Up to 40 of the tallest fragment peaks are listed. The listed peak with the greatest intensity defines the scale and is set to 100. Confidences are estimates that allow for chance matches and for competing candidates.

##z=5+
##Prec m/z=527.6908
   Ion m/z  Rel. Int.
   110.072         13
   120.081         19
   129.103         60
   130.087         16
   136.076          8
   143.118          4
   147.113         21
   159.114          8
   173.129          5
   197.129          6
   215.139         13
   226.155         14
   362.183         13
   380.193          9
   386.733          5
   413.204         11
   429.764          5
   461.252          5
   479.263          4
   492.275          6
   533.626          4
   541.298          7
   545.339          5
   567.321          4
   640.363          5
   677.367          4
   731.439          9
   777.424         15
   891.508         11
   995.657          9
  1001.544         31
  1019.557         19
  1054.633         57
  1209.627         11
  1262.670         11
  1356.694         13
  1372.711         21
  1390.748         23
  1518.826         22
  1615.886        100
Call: ELHVKPSIDPKQEIEDRVNFLK - 0.90
Mods: none
Formula: C118H192N32O36
Calculated monoisotopic mass: 2633.4177 Da
Mass error: -0.0 ppm
Bonds covered: 9 of 21
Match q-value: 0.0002
Protein's organism: Bacillus subtilis
Order taken from the database: E1-H3, K5-D9, I14-E15, D16-L21
Peak identities: 110.072 (immonium H); 120.081 (immonium F); 129.103 (y1-H2O); 130.087 (y1-NH3); 147.113 (y1); 215.139 (a2); 226.155 (int(KP)); 362.183 (b3-H2O); 380.193 (b3); 413.204 (int(PSID)); 461.252 (b4-H2O); 479.263 (b4); 567.321 (y9++); 891.508 (y7); 1001.544 (b9-H2O); 1019.557 (b9); 1262.670 (y10); 1372.711 (y11-H2O); 1390.748 (y11); 1518.826 (y12); 1615.886 (y13)

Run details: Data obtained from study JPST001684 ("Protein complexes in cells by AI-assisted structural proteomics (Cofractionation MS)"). Sample from Bacillus subtilis subsp. subtilis str. 168. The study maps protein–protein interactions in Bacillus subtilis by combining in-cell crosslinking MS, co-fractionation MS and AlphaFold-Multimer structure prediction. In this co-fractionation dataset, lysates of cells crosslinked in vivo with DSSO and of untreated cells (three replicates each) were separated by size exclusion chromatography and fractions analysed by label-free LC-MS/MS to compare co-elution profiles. Recorded for this sample: strain: 168. Proteins were subjected to digestion with trypsin. Instrument of acquisition: Q Exactive.